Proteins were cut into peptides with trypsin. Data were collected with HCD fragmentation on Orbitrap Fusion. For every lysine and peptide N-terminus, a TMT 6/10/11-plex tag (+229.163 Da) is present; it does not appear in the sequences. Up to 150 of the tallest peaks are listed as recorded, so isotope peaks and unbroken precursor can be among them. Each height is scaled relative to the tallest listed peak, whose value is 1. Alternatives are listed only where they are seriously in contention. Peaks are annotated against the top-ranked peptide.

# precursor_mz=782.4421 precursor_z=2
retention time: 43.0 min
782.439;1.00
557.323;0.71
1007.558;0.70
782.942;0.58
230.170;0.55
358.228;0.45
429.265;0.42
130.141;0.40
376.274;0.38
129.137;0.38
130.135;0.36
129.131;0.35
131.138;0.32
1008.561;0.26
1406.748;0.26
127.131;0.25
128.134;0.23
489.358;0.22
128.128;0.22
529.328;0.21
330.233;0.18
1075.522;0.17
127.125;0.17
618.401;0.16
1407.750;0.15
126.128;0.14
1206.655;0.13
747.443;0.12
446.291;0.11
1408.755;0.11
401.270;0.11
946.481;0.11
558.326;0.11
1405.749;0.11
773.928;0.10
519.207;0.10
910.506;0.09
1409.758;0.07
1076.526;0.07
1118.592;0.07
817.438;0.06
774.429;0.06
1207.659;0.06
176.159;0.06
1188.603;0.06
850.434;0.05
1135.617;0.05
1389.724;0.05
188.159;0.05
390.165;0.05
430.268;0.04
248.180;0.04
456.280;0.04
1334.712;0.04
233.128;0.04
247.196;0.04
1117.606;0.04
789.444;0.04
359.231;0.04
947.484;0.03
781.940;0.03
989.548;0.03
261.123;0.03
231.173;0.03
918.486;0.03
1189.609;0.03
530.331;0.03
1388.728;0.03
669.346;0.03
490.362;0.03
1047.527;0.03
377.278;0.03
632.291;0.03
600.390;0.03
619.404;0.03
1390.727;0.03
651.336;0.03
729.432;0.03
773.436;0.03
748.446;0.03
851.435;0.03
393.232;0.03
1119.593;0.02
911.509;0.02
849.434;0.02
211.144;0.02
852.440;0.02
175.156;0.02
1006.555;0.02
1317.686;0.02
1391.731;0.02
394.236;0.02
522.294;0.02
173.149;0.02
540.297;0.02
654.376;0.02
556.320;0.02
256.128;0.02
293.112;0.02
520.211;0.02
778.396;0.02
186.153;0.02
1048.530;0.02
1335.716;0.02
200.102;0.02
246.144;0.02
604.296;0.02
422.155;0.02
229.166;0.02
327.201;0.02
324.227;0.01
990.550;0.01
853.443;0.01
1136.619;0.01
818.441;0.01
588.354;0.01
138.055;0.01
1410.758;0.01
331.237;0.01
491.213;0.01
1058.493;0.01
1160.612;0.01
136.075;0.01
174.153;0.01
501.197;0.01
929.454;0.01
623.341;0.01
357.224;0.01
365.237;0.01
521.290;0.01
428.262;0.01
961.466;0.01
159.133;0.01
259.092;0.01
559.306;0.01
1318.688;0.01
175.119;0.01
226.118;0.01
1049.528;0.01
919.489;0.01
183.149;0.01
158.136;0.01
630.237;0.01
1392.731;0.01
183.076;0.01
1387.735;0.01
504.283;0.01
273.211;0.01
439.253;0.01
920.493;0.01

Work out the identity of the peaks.
tag reporter 126.128
tag reporter 127.125
tag reporter 127.131
tag reporter 128.128
tag reporter 128.134
tag reporter 129.131
tag reporter 129.137
tag reporter 130.135
tag reporter 130.141
tag reporter 131.138
imm. Y 136.075
internal AQ 200.102
internal QP 226.118
tag ion 230.170
tag ion iso1 231.173
internal PY-CO 233.128
internal EE 259.092
internal PY 261.123
internal YE 293.112
a1+ 330.233
a1+ iso1 331.237
b1+ 358.228
b1+ iso1 359.231
y1+ 376.274
y1+ iso1 377.278
internal PYE 390.165
a2+ 401.270
internal YEE 422.155
b2+ 429.265
b2+ iso1 430.268
y2+ 489.358
y2+ iso1 490.362
y6++ 504.283
internal PYEE 519.207
internal PYEE iso1 520.211
a3+ 529.328
a3+ iso1 530.331
b3-NH3+ 540.297
b3+ 557.323
b3+ iso1 558.326
y7-H2O++ 559.306
y3-H2O+ 600.390
y3+ 618.401
y3+ iso1 619.404
internal PYEEI 632.291
b4+ 654.376
y4-H2O+ 729.432
y4+ 747.443
y4+ iso1 748.446
precursor-H2O++ 773.436
precursor-NH3++ 773.928
precursor-NH3++ iso1 774.429
precursor++ 782.439
precursor++ iso1 782.942
a5+ 789.444
b5+ 817.438
b5+ iso1 818.441
y5+ 910.506
y5+ iso1 911.509
a6+ 918.486
a6+ iso1 919.489
a6+ iso2 920.493
b6-NH3+ 929.454
b6+ 946.481
b6+ iso1 947.484
y6-H2O+ 989.548
y6-H2O+ iso1 990.550
y6+ 1007.558
y6+ iso1 1008.561
a7+ 1047.527
a7+ iso1 1048.530
a7+ iso2 1049.528
b7-NH3+ 1058.493
b7+ 1075.522
b7+ iso1 1076.526
y7-H2O+ 1117.606
y7-NH3+ 1118.592
y7-NH3+ iso1 1119.593
y7+ 1135.617
y7+ iso1 1136.619
a8+ 1160.612
b8+ 1188.603
b8+ iso1 1189.609
y8+ 1206.655
y8+ iso1 1207.659

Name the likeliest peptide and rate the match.
QAQPYEEIK
Match probability: 99%

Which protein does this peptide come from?
tRNA (cytosine(34)-C(5))-methyltransferase (Nsun2, Q9W4M9), residues 28 to 36.

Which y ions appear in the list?
y1, y2, y3, y4, y5, y6, y7 and y8.